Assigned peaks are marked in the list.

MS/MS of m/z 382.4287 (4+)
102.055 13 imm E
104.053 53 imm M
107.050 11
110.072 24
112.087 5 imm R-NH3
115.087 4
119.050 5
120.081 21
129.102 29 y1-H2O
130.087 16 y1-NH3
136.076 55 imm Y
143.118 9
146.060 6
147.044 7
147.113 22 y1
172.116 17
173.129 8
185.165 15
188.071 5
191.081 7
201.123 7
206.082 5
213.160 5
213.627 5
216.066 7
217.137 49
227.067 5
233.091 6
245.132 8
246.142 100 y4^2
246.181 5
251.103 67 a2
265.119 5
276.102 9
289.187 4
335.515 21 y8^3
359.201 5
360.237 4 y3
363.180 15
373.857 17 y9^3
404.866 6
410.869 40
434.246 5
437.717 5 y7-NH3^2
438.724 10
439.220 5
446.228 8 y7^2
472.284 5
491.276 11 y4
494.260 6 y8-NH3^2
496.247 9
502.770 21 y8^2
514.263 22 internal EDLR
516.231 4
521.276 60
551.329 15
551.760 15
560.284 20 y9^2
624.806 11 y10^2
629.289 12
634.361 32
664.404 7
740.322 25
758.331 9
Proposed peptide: DYEDLREDMRGK
How sure: 0.99
Alternative assignments: none
Modifications: none
Calculated monoisotopic mass: 1525.6831 Da
Precursor error: +1.7 ppm
Intensity explained: 48%
Backbone bonds with an ion: 7 of 11
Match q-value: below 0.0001
Protein match: Laminin subunit gamma-1 (Lamc1, P02468)
Residues: 1304-1315
Precursor neutral mass: 1525.686 Da

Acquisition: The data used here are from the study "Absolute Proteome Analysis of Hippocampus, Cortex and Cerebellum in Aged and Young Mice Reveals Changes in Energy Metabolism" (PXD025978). Sample source (organism): Mus musculus. Brain regions lysed in SDS; MED FASP digestion with LysC then trypsin without cysteine alkylation; LC-MS/MS on Q Exactive HF; MaxQuant analysis with total protein approach quantification. Sample conditions: strain: C57BL/10J; extract: SDS lysate, MED FASP LysC and trypsin digest. Proteins were cut into peptides with trypsin. Acquisition details: instrument Q Exactive HF, fragmentation HCD.